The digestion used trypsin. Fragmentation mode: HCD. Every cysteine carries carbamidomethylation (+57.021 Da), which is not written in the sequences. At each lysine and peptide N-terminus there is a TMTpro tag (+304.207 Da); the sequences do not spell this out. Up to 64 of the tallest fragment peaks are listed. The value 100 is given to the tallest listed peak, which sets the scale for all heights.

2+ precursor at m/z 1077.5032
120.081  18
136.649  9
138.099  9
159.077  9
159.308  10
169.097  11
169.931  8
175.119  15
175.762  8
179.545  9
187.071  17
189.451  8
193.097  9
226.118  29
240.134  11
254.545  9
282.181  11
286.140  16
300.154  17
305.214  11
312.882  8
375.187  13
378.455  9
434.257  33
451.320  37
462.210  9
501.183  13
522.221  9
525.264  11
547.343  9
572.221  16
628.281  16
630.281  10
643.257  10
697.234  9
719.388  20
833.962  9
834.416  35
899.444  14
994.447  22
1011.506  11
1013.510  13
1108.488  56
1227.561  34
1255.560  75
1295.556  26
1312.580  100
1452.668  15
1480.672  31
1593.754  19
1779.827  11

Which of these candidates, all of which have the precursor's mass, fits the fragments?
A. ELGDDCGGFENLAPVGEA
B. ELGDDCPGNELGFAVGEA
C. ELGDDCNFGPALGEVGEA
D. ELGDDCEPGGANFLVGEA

Candidate C.

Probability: 99%
Fragment ions: immonium F at 120.081, GE-CO internal at 159.077, PA internal at 169.097, GE internal at 187.071, GPA internal at 226.118, PAL internal at 282.181, LGD internal at 286.140, LGE internal at 300.154, tag ion at 305.214, y4 at 375.187, b1 at 434.257, b2 at 547.343, b4 at 719.388, b5 at 834.416, y10 at 899.444, b6 at 994.447, b7 at 1108.488, a8 at 1227.561, b8 at 1255.560, b9-NH3 at 1295.556, b9 at 1312.580, a11 at 1452.668, b11 at 1480.672, b12 at 1593.754, b14 at 1779.827